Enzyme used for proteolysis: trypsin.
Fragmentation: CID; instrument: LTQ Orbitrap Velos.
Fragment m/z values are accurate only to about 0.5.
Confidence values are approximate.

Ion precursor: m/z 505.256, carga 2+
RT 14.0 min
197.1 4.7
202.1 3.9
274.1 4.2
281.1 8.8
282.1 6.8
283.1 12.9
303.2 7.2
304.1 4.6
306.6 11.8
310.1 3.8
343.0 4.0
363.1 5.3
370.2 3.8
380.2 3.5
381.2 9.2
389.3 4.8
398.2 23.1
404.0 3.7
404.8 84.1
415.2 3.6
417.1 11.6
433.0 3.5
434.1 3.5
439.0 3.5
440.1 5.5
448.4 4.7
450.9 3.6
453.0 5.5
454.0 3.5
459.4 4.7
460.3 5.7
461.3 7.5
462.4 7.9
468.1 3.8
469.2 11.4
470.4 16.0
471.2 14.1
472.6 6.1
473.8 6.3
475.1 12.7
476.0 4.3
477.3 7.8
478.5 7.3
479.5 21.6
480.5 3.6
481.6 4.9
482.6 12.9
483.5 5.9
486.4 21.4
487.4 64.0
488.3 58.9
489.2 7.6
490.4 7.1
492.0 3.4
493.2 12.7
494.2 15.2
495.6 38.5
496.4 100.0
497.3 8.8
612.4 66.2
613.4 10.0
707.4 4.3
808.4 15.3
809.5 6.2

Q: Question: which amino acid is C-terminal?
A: It is arginine (R).

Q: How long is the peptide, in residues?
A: Residues: 9.

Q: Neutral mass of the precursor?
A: 1008.497 Da; that is (m/z − 1.00728) times 2.

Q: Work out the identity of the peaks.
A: y2 +QR 303.2 | y5 +PPD 612.4 | y5^2 306.6 | y7 +PV 808.4 | y7^2 404.8 | b2 +NS 202.1 | b4 +PV 398.2 | b7 +PPD 707.4 | b3-H2O 281.1 | b4-H2O 380.2 | b4-NH3 381.2 | b5-H2O 477.3 | prec-H2O^2 496.4 | y5 isotope 613.4 | y7 isotope 809.5

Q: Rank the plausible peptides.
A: NSPVPPDQR
P(correct): 0.99

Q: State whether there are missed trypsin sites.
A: It has none.

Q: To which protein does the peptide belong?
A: DUF1684 domain-containing protein (JK351_10705, A0A8T5CDW0), residues 26 to 34.

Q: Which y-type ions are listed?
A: y2, y5 and y7.

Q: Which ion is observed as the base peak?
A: Identity of m/z 496.4: prec-H2O^2 - the whole peptide after loss of water.